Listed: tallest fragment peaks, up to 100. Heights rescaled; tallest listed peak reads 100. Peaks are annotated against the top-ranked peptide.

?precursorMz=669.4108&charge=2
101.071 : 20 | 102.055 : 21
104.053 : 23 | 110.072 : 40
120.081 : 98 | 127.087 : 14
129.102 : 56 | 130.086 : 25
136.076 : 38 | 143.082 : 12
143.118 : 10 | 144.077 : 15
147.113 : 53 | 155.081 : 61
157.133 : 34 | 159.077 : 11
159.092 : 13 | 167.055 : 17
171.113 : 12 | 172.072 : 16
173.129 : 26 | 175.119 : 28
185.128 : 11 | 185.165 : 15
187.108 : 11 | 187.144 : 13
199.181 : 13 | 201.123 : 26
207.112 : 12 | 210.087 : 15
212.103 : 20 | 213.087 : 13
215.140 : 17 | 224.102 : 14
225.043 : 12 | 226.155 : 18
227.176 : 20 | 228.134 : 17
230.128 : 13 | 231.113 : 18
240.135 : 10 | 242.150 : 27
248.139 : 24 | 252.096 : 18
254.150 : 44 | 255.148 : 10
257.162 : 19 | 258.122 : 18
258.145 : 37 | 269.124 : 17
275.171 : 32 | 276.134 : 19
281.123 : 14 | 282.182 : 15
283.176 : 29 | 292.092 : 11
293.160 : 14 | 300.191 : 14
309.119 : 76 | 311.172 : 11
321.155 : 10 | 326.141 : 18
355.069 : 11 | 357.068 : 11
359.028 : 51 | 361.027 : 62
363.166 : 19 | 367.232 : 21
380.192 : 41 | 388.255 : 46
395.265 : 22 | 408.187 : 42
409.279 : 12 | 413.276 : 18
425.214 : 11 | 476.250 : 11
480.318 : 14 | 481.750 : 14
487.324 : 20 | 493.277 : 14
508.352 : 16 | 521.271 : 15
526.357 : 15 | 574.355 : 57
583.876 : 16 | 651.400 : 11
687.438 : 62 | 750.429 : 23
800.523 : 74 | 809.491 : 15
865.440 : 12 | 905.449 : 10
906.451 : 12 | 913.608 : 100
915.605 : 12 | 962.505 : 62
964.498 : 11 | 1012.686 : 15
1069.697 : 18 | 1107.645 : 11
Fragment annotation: y1 +K (147.113), y2 +Q (275.171), y3 +L (388.255), y4 +V (487.324), y5 +S (574.355), y6 +L (687.438), y7 +L (800.523), y8 +L (913.608), y10 +GV (1069.697), y11^2 +P (583.876), b2 +NG (172.072), b3 +P (269.124), b5 +GV (425.214), y1-H2O (129.102), y1-NH3 (130.086), y2-H2O (257.162), y2-NH3 (258.145), b3-NH3 (252.096), b4-NH3 (309.119), b5-NH3 (408.187), b6-NH3 (521.271), a2 (144.077), int GPG (212.103), int PGV (254.150), int LSV-H2O (282.182), int LSV (300.191), int GPGV (311.172), int PGVL (367.232), int LLSV (413.276), int PGVLL (480.318), immonium Q (101.071)
Sequence: NGPGVLLLSVLQK - 0.99
Molecular formula: C61H108N16O17
Mass error: -0.6 ppm
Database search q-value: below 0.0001
Neutral mass: 1336.807 Da
Residues the ladder does not order: N1-G2, G4-V5

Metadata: In terms of species, the sample is from Drosophila melanogaster. The enzyme used for digestion was trypsin. Mass spectrometer: Q Exactive. Fragmentation method: HCD.